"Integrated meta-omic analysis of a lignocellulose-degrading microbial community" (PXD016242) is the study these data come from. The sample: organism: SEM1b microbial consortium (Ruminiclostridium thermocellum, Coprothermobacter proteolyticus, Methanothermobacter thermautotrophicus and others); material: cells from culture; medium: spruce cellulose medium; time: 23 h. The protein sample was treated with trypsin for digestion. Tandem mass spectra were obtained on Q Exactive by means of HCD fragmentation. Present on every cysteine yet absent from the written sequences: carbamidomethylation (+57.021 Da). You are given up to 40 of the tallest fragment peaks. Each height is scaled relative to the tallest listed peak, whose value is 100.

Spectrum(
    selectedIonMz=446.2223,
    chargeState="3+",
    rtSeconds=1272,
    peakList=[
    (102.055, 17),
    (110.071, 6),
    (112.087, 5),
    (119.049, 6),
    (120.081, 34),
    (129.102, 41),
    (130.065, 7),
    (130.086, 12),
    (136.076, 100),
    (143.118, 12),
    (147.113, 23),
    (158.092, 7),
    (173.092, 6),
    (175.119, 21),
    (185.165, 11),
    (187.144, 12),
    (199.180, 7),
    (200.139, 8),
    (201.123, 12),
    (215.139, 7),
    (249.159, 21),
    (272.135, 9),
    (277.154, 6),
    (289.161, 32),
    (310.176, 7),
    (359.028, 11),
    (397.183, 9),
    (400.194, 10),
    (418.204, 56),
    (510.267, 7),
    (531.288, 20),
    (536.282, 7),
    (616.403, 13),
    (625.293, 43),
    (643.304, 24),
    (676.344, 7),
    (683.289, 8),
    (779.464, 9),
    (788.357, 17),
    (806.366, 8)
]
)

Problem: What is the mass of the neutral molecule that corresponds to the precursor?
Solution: The expression (m/z − 1.00728) × 3 evaluates to 1335.645 Da.

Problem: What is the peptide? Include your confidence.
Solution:
  EERLDYLENR, probability 0.99

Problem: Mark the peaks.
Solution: 136.076 is Y immonium, 418.204 is y3, 625.293 is b5-H2O, 289.161 is y2, 643.304 is b5, 175.119 is y1, 249.159 is int. YL-CO, 531.288 is y4, 102.055 is a1, 788.357 is b6-H2O, 400.194 is y3-H2O, 397.183 is b3-H2O, 272.135 is y2-NH3, 806.366 is b6, 510.267 is b4-H2O, 676.344 is y5-H2O, 158.092 is y1-NH3, 277.154 is int. YL, 112.087 is R-NH3 immonium

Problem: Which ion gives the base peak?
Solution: The m/z 136.076 peak is Y immonium, meaning the immonium ion of tyrosine.

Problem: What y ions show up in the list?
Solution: y1, y2, y3 and y4.

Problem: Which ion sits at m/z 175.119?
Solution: m/z 175.119 is due to y1, that is, the last residue (R), charge 1+.